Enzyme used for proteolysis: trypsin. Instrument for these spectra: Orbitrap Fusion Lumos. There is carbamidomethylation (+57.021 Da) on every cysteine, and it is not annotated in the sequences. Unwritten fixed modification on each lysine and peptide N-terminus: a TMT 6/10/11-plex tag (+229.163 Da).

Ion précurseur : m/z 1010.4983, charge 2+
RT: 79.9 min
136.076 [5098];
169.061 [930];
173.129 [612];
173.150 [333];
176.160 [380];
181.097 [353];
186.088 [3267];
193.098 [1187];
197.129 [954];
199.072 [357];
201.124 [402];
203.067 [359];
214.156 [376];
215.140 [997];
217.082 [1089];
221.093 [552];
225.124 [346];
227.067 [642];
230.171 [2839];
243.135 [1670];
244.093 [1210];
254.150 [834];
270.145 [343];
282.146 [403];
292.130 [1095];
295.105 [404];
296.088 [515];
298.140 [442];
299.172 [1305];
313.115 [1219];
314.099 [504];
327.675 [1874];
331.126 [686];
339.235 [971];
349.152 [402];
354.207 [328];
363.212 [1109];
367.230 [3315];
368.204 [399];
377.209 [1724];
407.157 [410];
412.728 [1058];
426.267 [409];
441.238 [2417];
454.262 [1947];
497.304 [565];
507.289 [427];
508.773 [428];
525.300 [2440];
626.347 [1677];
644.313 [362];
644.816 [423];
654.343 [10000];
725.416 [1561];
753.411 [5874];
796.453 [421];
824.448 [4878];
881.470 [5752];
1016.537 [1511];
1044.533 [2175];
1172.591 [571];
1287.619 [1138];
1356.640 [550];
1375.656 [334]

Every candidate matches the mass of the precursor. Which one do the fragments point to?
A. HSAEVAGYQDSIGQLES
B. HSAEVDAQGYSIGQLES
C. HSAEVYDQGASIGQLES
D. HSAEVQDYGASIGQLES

Answer: A
Matching the b and y ions to the spectrum gives 11 for A, 7 for B, 7 for C and 8 for D.

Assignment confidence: 99%
Marked peaks: immonium Y at 136.076, internal SI-CO at 173.129, internal GQ at 186.088, internal GY-CO at 193.098, internal SI at 201.124, internal DS at 203.067, internal LE-CO at 215.140, y2-H2O at 217.082, internal GY at 221.093, internal LE-H2O at 225.124, intact tag at 230.171, internal LE at 243.135, internal QD at 244.093, internal YQ at 292.130, internal IGQ at 299.172, internal QDS-H2O at 313.115, internal QDS at 331.126, a1 at 339.235, internal GYQ at 349.152, b1 at 367.230, internal YQD at 407.157, a2 at 426.267, b2 at 454.262, a3 at 497.304, b3-H2O at 507.289, b3 at 525.300, a4 at 626.347, b10²⁺ at 644.313, b10²⁺ 13C at 644.816, b4 at 654.343, a5 at 725.416, b5 at 753.411, a6 at 796.453, b6 at 824.448, b7 at 881.470, a8 at 1016.537, b8 at 1044.533, b9 at 1172.591, b10 at 1287.619, b11-H2O at 1356.640